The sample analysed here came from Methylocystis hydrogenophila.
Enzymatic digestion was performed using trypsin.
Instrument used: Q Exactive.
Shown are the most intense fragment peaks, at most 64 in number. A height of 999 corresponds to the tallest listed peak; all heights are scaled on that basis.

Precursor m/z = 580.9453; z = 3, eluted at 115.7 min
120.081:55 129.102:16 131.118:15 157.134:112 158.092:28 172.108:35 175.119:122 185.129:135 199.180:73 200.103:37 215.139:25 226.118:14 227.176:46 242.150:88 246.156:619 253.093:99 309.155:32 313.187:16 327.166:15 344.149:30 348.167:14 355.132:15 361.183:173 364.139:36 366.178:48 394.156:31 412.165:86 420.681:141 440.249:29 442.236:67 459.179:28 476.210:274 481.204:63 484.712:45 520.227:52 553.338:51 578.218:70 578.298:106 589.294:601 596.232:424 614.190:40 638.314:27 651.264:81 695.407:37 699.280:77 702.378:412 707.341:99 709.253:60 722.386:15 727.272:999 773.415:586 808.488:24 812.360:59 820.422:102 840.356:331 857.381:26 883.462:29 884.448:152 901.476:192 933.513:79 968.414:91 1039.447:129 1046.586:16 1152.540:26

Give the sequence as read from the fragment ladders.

With a charge of 3+, the precursor at m/z 580.9453 amounts to 1739.814 Da as a neutral molecule.

Here is the y series, read from the C-terminus and starting from water plus a proton (19.018):
y1 175.119: +156.101 = R
y2 246.156: +71.037 = A
y3 361.183: +115.027 = D
y4 476.210: +115.027 = D
y5 589.294: +113.084 = L/I
y6 702.378: +113.084 = L/I
y7 773.415: +71.037 = A
y8 901.476: +128.061 = Q
Last y ion to whole peptide (MH+): 839.35 = a gap (residues unknown)

Stepping through the b ions from the N-terminus, beginning from a proton (1.007):
b2 253.093: +252.086 = a mass that would fit D + H
b3 366.178: +113.085 = L/I
b4 481.204: +115.026 = D
b5 596.232: +115.028 = D
b6 727.272: +131.040 = M
b7 840.356: +113.084 = L/I
b8 968.414: +128.058 = Q
b9 1039.447: +71.033 = A
b10 1152.540: +113.093 = L/I

Partial sequence: <252.086>LDDMLQALLDDAR. Leu and Ile weigh the same, so both are written L.

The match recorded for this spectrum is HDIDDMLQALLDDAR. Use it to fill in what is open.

252.086: HD, 252.086 by calculation
Its calculated mass is 1739.815 Da, and the precursor gives 1739.814.

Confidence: 0.99
Labelled peaks: b6 727.272; y2 246.156; y5 589.294; y7 773.415; b5 596.232; y6 702.378; b7 840.356; y4 476.210; y8 901.476; y3 361.183; y8-NH3 884.448; b7²⁺ 420.681; internal AL 185.129; b9 1039.447; y1 175.119; internal AL-CO 157.134; b2 253.093; b8 968.414; internal LQ 242.150; a6 699.280; internal LL-CO 199.180; b5-H2O 578.218; y8-H2O²⁺ 442.236; b4 481.204; a7 812.360; b9²⁺ 520.227; b3 366.178; internal LL 227.176; b8²⁺ 484.712; internal QA 200.103; b6²⁺ 364.139; internal QA-CO 172.108; y8-H2O 883.462; y4-NH3 459.179; y1-NH3 158.092; b10 1152.540; internal LQA 313.187; b6-H2O²⁺ 355.132; b3-H2O 348.167